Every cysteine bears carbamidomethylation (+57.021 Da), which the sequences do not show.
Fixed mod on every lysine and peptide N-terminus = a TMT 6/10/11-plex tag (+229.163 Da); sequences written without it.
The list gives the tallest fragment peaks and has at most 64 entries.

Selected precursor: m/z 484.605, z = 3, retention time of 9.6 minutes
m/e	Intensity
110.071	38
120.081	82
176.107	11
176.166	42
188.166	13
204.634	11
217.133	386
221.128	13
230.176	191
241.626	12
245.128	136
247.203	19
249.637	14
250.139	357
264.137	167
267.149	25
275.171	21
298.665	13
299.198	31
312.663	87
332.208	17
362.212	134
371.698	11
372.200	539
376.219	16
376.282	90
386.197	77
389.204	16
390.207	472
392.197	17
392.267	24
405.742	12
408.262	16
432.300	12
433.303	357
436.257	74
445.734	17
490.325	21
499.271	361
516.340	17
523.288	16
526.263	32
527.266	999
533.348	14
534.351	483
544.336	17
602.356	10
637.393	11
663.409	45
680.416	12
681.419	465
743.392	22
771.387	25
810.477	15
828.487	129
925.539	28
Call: CHPFFTGK, probability 0.99
Modified residues: only the fixed ones; Formula: C62[13C]8H104N14[15N]2O15S; Theoretical neutral mass: 1450.7797 Da; Intensity explained: 66%; Backbone bonds with an ion: 7 of 7; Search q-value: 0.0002; Protein: Large ribosomal subunit protein bL31 (rpmE, P0A7N0); Residues: 40-47; Species: Escherichia coli; Neutral mass: 1450.793 Da; Order taken from the database: none
Ion assignments:
- y1+, 376.282
- y2+, 433.303
- y3+, 534.351
- y4+, 681.419
- y5+, 828.487
- y6+, 925.539
- b1+, 390.207
- b2+, 527.266
- b2++, 264.137
- b3++, 312.663
- b4+, 771.387
- b4++, 386.197
- y3-H2O+, 516.340
- y4-H2O+, 663.409
- y4-H2O++, 332.208
- y5-H2O+, 810.477
- y5-H2O++, 405.742
- y7-NH3++, 523.288
- a1+, 362.212
- a2+, 499.271
- a4+, 743.392
- H immonium, 110.071
- F immonium, 120.081

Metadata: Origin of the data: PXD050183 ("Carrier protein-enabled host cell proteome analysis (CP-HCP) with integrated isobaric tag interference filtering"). The sample was prepared from Escherichia coli. Proteolysis was carried out with trypsin. Spectra were recorded on Orbitrap Fusion using HCD fragmentation.